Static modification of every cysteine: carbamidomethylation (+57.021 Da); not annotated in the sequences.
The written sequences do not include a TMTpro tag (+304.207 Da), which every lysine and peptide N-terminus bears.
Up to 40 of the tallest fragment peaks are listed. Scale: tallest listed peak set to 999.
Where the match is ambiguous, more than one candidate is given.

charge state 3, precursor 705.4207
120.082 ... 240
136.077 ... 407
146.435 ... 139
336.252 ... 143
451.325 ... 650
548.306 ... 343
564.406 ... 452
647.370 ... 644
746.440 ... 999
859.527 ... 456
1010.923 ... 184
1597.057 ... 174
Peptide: QDVVILDSVNYIK (confident, 99%)
Mass error: +5.8 ppm
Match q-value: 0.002
Protein: Protein KTI12 homolog (Kti12, Q9D1R2)
Residues: 73-85
Protein's organism: Mus musculus
Assignments: imm Y (136.077), y1 (451.325), b2 (548.306), y2 (564.406), b3 (647.370), b4 (746.440), b5 (859.527)

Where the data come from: Sample origin: Mus musculus. Protease: trypsin. Run on Orbitrap Fusion Lumos.